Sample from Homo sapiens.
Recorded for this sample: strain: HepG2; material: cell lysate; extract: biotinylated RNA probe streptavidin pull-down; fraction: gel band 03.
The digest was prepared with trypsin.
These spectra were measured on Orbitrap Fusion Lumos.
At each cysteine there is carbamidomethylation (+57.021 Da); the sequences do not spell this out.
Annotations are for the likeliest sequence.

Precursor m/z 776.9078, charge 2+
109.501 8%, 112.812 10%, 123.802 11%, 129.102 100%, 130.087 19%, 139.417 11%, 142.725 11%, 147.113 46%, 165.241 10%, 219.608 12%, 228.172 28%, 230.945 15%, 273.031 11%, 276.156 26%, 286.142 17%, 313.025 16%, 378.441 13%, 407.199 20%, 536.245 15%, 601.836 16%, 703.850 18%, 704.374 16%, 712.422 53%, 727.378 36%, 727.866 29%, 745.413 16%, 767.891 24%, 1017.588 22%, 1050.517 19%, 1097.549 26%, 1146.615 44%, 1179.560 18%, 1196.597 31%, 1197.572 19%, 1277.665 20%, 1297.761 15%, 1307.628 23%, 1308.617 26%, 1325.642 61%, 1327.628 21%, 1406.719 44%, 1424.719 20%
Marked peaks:
m/z 147.113: y1
m/z 276.156: y2
m/z 407.199: y3
m/z 536.245: y4
m/z 1097.549: y8
m/z 1196.597: y9
m/z 1325.642: y10
m/z 727.378: y11++
m/z 228.172: b2
m/z 1017.588: b8
m/z 1146.615: b9
m/z 1277.665: b10
m/z 1406.719: b11
m/z 703.850: b11++
m/z 129.102: y1-H2O
m/z 130.087: y1-NH3
m/z 1179.560: y9-NH3
m/z 1307.628: y10-H2O
m/z 1308.617: y10-NH3
m/z 767.891: parent-H2O++
Leading candidate: VKEVYRLEEMEK
Chance of being right: 0.99
Modifications: none
Share of listed intensity explained: 64%
Residues whose order the peaks leave open: Y5-E8